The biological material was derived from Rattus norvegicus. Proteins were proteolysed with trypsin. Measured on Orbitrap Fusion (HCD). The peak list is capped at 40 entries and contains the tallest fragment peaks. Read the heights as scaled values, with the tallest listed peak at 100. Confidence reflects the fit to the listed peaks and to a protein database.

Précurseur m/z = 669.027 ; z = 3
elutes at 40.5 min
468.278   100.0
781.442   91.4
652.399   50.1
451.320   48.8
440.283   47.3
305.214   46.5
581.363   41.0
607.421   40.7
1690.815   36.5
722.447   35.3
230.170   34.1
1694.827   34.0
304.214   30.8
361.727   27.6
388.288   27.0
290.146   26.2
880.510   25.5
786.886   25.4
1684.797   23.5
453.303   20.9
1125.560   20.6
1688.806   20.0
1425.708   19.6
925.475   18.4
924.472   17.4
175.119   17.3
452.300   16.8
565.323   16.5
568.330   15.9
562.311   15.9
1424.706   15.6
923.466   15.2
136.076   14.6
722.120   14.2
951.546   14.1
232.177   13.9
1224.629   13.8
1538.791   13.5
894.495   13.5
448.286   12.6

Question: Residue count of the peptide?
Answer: Residues: 12.

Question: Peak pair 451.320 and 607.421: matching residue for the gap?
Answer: Difference 156.101, in line with arginine (R) (residue mass 156.101).

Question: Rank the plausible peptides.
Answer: [TMTpro]-YLAEVAC[Carbamidomethyl]GDDRK[TMTpro]
Certainty: high
Close rivals: -

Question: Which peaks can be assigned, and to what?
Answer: 468.278 b1, 781.442 b4, 652.399 b3, 451.320 y1, 440.283 a1, 305.214 cleaved tag, 581.363 b2, 607.421 y2, 722.447 y3, 304.214 y2++, 361.727 y3++, 880.510 b5, 1125.560 y7, 1425.708 y10 isotope, 1424.706 y10, 136.076 imm. Y, 951.546 b6, 1224.629 y8, 894.495 y5

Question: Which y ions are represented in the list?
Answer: y1, y2, y3, y5, y7, y8 and y10.